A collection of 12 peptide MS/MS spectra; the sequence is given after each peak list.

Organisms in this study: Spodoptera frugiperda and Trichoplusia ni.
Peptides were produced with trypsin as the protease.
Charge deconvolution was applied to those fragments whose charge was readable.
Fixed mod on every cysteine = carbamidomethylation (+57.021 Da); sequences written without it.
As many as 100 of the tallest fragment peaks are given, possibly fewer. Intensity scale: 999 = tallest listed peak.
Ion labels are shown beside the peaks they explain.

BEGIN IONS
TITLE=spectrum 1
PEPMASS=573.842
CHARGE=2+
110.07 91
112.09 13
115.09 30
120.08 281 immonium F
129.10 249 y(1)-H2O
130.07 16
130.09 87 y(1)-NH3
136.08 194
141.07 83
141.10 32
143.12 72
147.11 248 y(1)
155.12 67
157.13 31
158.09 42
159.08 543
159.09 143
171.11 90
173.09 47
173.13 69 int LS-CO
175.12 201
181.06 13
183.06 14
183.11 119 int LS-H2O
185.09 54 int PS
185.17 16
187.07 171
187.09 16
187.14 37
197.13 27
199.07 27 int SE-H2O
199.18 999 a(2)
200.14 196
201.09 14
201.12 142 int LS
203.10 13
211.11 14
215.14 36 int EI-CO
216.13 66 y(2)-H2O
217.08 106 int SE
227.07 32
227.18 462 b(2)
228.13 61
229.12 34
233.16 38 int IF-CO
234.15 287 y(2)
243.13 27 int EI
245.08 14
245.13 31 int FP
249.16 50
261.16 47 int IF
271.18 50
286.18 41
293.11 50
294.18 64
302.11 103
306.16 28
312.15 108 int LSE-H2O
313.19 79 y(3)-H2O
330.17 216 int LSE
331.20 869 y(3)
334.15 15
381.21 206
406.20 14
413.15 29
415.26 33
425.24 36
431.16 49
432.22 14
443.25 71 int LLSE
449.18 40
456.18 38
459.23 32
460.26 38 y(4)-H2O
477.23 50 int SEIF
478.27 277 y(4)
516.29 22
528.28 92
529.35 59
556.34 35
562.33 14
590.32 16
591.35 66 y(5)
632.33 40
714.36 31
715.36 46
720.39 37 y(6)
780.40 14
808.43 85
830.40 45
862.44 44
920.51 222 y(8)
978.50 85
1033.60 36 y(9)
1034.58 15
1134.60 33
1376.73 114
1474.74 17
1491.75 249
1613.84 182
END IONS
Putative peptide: ILLSEIFPSK, probability 0.99
Calculated monoisotopic mass: 1145.6696 Da

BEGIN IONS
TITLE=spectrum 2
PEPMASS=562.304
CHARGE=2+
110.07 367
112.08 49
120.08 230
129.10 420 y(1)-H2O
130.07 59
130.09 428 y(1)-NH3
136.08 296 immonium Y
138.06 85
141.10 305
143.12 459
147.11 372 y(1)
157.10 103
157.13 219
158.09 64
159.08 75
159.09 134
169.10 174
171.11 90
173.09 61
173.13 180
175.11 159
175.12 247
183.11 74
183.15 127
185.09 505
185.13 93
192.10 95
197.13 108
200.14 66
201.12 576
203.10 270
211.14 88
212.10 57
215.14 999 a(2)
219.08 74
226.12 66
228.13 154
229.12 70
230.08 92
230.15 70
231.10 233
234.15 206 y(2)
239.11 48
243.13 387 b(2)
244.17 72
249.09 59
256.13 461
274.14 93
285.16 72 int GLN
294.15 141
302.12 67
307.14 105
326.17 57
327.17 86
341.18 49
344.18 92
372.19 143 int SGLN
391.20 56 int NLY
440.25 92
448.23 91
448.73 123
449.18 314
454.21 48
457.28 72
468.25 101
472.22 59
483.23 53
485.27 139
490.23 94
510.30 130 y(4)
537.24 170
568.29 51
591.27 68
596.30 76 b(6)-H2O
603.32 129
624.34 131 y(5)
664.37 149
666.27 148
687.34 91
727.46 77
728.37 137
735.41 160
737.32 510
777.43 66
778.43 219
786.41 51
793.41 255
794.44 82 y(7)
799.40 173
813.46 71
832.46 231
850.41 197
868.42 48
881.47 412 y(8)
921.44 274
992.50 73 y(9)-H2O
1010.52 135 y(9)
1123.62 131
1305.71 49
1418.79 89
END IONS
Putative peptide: IESGLNLYSK, probability 0.99
Calculated monoisotopic mass: 1122.5921 Da

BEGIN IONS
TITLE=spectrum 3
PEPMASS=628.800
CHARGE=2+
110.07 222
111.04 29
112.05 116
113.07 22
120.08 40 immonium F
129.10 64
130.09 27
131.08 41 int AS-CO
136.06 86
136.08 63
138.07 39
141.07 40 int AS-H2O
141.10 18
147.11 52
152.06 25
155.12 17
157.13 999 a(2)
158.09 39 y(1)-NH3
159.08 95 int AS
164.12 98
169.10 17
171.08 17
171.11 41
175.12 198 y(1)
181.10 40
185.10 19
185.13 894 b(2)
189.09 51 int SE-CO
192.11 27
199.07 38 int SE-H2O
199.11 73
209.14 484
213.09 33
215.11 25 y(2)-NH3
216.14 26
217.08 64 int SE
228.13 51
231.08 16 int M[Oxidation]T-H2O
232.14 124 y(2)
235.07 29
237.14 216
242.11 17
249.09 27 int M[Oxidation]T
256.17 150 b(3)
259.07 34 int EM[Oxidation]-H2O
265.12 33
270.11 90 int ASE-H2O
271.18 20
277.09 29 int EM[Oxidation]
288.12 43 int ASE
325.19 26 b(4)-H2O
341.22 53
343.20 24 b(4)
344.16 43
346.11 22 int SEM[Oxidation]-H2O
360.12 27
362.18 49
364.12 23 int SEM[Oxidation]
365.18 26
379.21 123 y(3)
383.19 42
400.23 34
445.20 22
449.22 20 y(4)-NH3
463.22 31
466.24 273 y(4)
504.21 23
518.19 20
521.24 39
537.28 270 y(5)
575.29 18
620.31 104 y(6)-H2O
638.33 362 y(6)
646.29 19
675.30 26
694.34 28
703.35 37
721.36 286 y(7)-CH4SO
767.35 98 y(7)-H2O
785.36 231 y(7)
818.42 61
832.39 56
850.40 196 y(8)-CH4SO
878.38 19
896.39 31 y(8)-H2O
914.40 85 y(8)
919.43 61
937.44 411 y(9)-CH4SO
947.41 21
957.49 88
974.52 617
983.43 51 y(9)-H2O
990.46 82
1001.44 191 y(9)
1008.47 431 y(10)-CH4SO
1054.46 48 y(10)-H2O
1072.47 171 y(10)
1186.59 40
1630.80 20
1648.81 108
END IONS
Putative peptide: ALASEM[Oxidation]TASFGR, probability 0.99
Calculated monoisotopic mass: 1255.5867 Da

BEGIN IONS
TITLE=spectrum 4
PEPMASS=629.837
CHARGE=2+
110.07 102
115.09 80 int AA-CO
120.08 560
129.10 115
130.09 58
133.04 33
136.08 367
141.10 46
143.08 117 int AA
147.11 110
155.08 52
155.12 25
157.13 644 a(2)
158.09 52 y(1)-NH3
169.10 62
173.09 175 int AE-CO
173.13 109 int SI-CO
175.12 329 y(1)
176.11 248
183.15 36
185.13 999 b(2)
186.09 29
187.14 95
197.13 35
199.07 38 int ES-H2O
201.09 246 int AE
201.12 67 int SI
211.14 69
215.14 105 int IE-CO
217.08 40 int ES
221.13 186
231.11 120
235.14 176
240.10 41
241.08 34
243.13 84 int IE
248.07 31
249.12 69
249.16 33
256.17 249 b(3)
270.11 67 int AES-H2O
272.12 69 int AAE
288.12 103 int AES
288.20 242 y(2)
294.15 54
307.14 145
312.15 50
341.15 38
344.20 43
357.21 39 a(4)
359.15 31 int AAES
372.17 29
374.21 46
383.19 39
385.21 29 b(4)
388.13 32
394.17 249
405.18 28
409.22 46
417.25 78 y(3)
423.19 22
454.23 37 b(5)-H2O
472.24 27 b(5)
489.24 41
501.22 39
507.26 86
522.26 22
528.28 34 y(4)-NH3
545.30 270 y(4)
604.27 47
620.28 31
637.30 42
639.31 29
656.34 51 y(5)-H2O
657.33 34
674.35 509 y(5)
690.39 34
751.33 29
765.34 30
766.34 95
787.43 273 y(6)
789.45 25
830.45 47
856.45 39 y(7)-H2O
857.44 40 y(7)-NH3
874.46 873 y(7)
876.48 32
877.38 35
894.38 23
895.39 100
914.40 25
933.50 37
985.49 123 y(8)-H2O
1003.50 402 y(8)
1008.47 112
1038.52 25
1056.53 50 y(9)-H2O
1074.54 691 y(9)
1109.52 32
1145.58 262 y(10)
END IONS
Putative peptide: LAAESIEQELR, probability 0.99
Calculated monoisotopic mass: 1257.6565 Da

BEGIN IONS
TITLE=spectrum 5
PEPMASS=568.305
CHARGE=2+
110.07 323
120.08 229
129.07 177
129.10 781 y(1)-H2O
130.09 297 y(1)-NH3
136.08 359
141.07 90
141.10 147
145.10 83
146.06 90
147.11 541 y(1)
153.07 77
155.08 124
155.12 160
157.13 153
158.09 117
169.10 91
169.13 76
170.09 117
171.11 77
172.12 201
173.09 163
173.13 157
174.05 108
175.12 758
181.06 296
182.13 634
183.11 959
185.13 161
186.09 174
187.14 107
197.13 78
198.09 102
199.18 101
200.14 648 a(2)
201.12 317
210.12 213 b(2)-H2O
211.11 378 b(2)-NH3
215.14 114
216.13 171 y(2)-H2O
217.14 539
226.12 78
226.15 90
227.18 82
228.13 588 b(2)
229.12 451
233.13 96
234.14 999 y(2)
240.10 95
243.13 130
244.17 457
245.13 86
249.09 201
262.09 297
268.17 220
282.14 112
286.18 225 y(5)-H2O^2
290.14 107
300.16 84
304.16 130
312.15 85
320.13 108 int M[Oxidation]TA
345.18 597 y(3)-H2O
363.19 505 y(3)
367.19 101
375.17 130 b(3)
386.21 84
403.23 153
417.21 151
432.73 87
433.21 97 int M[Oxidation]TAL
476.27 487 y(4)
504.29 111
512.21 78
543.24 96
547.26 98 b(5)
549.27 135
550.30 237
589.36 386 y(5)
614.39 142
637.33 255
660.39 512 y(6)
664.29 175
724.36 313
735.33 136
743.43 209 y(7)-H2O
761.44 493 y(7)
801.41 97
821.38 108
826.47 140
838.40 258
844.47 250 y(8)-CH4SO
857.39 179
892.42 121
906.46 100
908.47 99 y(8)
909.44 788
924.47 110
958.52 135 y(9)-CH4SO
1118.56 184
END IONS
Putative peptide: INM[Oxidation]TALIESK, probability 0.99
Calculated monoisotopic mass: 1134.5955 Da

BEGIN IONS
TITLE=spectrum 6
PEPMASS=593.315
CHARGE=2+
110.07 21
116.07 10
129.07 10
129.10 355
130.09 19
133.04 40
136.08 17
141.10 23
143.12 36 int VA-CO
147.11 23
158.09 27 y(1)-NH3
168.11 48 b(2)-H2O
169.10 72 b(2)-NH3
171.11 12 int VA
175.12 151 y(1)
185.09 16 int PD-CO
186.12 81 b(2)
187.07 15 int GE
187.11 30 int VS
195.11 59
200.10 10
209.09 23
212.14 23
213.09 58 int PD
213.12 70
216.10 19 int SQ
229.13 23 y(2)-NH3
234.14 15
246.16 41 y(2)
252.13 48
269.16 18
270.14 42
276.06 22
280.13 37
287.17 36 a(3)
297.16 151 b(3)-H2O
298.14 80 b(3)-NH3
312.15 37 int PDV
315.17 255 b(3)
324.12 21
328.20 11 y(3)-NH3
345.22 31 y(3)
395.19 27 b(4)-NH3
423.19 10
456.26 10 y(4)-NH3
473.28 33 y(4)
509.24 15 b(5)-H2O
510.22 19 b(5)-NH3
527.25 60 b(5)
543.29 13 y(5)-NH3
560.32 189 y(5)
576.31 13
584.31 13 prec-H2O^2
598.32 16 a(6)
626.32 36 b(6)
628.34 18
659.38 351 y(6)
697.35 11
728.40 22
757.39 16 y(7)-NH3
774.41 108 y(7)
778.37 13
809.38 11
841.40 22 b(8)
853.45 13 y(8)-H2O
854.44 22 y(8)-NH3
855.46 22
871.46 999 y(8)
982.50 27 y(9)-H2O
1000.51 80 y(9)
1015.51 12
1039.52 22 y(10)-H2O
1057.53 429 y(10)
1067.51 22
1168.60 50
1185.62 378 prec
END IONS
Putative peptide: KGEPDVSQVAR, probability 0.99
Calculated monoisotopic mass: 1184.6149 Da

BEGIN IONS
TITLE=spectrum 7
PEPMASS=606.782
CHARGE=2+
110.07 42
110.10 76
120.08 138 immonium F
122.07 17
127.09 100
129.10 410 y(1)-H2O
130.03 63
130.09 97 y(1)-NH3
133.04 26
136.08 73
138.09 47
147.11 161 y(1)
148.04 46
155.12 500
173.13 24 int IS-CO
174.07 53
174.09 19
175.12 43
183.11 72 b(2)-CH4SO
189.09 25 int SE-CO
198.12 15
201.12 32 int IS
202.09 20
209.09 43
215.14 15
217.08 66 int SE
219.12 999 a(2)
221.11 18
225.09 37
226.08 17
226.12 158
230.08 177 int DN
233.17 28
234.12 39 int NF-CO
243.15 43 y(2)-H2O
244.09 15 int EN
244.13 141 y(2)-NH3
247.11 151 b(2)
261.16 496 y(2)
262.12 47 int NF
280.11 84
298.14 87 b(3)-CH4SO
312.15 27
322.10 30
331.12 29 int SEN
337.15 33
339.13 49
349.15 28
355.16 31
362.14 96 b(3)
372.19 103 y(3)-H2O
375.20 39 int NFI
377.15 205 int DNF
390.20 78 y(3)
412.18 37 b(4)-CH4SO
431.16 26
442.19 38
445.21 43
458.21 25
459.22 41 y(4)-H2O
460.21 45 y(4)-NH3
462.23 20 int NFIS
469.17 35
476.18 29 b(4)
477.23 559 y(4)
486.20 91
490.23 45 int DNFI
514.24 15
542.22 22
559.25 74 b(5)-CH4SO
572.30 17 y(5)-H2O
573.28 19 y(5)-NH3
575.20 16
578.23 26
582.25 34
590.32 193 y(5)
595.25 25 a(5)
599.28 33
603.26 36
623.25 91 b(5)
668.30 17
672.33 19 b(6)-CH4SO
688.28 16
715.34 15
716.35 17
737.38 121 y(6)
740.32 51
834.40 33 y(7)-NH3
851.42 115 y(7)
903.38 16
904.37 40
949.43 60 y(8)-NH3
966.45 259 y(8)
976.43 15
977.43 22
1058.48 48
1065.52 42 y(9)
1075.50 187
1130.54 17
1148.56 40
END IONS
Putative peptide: M[Oxidation]VDNFISENK, probability 0.99
Calculated monoisotopic mass: 1211.5492 Da

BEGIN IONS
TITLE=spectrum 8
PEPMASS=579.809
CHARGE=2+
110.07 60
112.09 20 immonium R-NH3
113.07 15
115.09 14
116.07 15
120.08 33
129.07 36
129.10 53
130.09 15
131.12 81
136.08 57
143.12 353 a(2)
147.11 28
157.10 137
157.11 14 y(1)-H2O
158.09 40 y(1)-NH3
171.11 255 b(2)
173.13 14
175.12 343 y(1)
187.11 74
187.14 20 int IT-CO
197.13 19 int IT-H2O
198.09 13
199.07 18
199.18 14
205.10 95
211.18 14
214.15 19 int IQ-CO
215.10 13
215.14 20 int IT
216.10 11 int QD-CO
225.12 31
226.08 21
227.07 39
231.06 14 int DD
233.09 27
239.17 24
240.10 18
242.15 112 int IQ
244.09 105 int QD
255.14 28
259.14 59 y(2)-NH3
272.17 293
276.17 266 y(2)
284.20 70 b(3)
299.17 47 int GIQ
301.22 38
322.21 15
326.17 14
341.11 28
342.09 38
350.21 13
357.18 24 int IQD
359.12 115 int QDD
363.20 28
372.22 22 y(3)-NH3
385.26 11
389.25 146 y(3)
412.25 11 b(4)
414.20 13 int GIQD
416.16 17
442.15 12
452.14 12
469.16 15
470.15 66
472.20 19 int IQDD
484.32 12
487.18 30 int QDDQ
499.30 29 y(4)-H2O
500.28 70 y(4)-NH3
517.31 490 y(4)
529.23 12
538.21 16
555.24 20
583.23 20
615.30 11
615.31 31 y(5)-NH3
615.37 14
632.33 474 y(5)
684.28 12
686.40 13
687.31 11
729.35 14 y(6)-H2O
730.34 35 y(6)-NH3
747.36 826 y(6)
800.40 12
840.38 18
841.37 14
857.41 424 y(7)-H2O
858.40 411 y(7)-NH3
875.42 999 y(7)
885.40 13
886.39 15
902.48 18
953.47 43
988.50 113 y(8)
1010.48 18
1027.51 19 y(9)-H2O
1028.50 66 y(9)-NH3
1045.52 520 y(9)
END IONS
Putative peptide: LGIQDDQITR, probability 0.99
Calculated monoisotopic mass: 1157.6041 Da

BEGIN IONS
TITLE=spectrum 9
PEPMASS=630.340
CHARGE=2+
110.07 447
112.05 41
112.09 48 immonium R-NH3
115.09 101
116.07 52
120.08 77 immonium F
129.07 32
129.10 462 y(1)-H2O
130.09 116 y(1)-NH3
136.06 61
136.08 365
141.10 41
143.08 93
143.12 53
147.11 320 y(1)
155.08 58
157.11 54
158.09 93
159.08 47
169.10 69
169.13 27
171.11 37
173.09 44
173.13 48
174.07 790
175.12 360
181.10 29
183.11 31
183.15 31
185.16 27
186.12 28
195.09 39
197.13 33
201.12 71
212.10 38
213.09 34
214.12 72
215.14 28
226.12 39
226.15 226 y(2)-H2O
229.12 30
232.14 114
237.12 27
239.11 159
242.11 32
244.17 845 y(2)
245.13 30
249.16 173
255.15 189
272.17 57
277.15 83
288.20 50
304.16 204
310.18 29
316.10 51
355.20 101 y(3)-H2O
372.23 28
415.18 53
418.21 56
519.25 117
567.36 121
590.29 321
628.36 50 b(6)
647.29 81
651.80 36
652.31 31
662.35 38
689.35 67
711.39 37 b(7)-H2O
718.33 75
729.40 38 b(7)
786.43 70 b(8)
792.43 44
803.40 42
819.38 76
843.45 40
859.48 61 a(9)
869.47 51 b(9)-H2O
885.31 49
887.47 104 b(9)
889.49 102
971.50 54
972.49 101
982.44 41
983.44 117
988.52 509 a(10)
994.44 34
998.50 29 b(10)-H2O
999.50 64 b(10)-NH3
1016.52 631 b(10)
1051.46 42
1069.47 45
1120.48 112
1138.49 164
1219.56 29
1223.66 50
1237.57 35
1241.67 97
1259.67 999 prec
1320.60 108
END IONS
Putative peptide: RGPFGLTGTEPK, probability 0.99
Calculated monoisotopic mass: 1258.6670 Da

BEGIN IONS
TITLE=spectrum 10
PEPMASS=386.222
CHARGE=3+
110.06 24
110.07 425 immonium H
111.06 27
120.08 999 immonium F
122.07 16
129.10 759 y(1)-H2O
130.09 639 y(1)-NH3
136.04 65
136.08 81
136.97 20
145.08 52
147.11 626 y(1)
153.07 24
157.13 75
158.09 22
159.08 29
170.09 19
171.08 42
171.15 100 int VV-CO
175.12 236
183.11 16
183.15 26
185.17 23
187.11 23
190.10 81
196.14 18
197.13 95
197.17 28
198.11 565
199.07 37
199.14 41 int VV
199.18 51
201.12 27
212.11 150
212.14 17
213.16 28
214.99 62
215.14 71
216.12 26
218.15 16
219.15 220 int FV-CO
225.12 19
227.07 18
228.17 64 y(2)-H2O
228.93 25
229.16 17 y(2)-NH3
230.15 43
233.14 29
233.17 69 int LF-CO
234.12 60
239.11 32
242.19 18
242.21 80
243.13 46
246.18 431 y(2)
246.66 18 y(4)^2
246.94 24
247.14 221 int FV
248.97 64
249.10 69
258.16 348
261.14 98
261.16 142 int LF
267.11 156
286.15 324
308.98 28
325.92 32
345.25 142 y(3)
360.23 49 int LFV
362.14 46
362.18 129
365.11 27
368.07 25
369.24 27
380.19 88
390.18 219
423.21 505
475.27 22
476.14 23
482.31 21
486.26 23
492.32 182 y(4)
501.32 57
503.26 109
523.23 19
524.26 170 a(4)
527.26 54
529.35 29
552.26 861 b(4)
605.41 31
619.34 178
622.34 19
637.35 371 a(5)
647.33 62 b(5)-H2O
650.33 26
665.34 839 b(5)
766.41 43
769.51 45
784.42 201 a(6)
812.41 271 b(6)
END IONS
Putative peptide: WLHDLFVVK, probability 0.99
Calculated monoisotopic mass: 1155.6441 Da

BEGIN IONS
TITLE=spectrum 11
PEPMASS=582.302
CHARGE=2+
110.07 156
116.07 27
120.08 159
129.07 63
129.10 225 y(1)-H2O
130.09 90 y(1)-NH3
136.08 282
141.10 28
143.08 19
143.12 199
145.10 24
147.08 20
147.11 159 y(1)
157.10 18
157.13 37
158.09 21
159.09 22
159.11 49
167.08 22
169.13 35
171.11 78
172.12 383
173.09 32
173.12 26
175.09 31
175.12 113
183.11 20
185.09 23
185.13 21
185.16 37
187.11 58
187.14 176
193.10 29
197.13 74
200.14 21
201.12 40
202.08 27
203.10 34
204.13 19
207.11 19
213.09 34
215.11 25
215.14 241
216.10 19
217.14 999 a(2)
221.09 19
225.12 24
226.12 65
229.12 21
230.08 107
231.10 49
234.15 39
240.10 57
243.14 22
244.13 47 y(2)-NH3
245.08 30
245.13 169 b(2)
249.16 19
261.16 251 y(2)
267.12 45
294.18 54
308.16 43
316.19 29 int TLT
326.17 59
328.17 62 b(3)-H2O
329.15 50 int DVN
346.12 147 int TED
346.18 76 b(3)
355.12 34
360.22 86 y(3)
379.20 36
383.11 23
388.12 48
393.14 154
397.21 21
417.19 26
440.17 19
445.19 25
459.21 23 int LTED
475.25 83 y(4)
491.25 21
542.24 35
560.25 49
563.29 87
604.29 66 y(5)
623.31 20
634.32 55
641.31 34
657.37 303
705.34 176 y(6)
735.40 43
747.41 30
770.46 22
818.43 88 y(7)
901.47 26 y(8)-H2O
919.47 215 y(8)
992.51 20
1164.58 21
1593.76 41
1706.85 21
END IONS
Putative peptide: MITLTEDVNK, probability 0.99
Calculated monoisotopic mass: 1162.5904 Da

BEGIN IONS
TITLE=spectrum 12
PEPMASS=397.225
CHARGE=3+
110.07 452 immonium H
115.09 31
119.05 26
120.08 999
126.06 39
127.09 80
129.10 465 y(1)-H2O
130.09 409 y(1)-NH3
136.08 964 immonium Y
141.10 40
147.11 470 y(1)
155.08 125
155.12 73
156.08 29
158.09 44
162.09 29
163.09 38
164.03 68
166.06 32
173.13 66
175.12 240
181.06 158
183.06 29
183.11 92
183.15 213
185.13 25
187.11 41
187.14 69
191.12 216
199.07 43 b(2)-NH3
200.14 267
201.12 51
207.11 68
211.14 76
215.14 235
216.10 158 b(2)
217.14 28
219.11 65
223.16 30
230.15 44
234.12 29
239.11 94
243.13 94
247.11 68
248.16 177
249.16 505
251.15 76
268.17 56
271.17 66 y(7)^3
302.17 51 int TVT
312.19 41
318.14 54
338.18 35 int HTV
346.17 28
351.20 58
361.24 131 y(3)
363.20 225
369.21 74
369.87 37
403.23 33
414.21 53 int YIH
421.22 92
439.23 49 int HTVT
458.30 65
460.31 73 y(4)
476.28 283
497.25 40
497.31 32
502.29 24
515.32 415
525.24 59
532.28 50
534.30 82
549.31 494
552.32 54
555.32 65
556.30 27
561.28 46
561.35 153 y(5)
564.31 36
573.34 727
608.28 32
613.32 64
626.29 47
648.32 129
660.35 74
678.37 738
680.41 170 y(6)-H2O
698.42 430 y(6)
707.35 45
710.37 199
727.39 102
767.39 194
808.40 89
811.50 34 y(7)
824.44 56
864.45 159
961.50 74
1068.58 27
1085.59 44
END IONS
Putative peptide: SQYIHTVTLK, probability 0.95 / SQYIHTVLTK, probability 0.05
The peaks leave doubt about the order of one residue pair.
Calculated monoisotopic mass: 1188.6503 Da